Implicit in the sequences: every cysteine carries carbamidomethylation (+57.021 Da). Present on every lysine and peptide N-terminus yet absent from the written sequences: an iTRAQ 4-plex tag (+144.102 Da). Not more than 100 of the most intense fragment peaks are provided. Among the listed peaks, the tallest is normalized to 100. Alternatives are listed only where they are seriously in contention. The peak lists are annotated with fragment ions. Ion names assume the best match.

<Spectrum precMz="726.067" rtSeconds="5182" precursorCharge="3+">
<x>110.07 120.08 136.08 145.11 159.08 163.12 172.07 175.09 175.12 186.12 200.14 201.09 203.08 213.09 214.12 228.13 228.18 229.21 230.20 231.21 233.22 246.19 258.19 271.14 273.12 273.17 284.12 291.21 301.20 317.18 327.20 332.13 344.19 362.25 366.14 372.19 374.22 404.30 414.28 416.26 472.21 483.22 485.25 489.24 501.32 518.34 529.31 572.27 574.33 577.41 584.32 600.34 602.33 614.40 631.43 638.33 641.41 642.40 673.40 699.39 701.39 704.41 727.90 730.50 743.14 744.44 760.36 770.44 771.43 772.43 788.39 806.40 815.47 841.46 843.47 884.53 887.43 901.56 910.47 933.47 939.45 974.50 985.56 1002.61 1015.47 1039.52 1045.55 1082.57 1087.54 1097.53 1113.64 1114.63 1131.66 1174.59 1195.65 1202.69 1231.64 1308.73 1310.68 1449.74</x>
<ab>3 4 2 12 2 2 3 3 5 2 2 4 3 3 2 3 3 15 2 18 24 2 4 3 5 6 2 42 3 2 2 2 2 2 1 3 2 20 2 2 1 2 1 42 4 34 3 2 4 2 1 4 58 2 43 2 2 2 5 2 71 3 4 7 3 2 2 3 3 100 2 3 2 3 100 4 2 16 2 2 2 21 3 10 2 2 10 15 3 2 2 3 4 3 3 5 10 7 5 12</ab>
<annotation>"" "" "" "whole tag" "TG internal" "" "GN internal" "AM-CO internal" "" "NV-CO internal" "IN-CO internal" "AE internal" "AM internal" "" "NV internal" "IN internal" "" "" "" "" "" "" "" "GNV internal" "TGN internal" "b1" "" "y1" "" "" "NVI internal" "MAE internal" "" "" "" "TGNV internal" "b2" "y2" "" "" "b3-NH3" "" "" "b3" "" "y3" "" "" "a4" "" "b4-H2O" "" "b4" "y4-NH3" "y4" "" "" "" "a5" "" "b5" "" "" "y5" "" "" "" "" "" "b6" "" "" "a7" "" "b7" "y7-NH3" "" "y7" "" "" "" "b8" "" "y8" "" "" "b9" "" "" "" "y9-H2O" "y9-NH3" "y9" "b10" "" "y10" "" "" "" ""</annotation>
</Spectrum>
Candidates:
1. QTDLVAAMAETGNVINIK [99%]
Mods: only the fixed ones
Molecular formula: C88[13C]6H162N24[15N]2O30S
Monoisotopic mass: 2175.1813 Da
Intensity explained: 74%
Cleavages seen: 16 of 17
From protein: 2-dehydro-3-deoxyphosphooctonate aldolase (kdsA, Q5F8Z0)
Protein's organism: Neisseria gonorrhoeae
Measured neutral mass: 2175.179 Da
Order taken from the database: G12-N13

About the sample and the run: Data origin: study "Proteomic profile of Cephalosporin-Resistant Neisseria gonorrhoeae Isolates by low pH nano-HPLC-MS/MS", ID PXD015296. Sampled organism(s): Neisseria gonorrhoeae. Digested with trypsin. Spectra from Q Exactive.